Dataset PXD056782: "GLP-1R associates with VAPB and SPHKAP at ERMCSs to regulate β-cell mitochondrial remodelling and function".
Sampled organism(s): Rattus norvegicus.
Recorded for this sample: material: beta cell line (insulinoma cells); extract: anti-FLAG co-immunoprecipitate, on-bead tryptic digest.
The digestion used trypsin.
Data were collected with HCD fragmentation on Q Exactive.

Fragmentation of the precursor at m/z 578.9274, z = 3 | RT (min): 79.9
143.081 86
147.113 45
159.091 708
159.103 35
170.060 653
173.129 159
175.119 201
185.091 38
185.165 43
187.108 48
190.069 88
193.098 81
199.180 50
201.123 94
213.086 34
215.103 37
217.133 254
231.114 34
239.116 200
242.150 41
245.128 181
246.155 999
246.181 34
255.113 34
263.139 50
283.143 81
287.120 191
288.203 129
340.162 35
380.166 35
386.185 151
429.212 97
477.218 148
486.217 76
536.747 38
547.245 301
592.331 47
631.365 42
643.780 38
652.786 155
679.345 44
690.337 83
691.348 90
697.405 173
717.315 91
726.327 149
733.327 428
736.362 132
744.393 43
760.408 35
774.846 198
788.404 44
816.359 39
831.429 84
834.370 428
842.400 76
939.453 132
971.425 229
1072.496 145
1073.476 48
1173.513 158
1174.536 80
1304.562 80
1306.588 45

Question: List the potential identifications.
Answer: WPFMTTHTWGEDAR
Match probability: 0.99

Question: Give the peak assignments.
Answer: imm W at 159.091, y1 at 175.119, PF-CO internal at 217.133, PF internal at 245.128, y2 at 246.155, TTH internal at 340.162, FMT internal at 380.166, y8-H2O(2+) at 477.218, y8(2+) at 486.217, y9(2+) at 536.747, y5 at 547.245, y11-H2O(2+) at 643.780, y11(2+) at 652.786, y12-H2O(2+) at 717.315, y12(2+) at 726.327, y6 at 733.327, y13(2+) at 774.846, y7-H2O at 816.359, y7 at 834.370, y8 at 971.425, y10 at 1173.513, y11 at 1304.562

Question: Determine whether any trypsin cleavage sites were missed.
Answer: No, none.